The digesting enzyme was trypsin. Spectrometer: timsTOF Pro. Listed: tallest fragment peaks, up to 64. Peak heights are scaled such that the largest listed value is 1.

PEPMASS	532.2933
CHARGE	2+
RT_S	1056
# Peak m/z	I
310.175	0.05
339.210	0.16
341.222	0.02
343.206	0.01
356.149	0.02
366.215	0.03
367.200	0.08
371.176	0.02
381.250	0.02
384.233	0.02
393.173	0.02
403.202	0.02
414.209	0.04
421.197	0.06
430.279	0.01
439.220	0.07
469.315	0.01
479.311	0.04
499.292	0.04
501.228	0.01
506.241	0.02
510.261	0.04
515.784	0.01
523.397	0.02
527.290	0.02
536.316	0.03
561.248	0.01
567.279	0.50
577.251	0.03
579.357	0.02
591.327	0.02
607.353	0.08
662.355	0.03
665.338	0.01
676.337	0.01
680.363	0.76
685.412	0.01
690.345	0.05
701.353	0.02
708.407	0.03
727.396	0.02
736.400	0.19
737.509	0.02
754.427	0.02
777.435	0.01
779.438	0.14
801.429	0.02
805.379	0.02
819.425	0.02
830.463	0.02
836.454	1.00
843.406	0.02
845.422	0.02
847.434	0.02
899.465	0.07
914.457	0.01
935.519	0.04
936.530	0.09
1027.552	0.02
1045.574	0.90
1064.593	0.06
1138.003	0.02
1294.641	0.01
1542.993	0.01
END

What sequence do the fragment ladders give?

Charge 2+ and m/z 532.2933 put the neutral mass of the precursor at 1062.572 Da.

Stepping through the y ions from the C-terminus, beginning from water plus a proton (19.018):
y2 310.175: +291.157 = perhaps K + Y (order unknown)
y3 439.220: +129.045 = E
y4 510.261: +71.041 = A
y5 567.279: +57.018 = G
y6 680.363: +113.084 = L/I
y7 779.438: +99.075 = V
y8 836.454: +57.016 = G
y9 935.519: +99.065 = V
Difference between MH+ and the last y ion: 128.06 = Q

The steps fix QVGVLGAE<291.157>, where a mass stands for residues that they leave open. Leu and Ile weigh the same, so both are written L.

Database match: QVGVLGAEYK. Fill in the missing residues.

291.157: YK, 291.158 by calculation
Whole peptide: calculated 1062.571 Da, measured 1062.572.

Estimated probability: 0.99
Fragment assignments: y2 310.175, y3 439.220, y4 510.261, y5 567.279, y6 680.363, y7 779.438, y8 836.454, y9 935.519, y6-18 662.355, y8-17 819.425, b4-18 366.215, b4-17 367.200, b6-18 536.316, b7-18 607.353, b8-18 736.400, b9-18 899.465, internal VLGA 341.222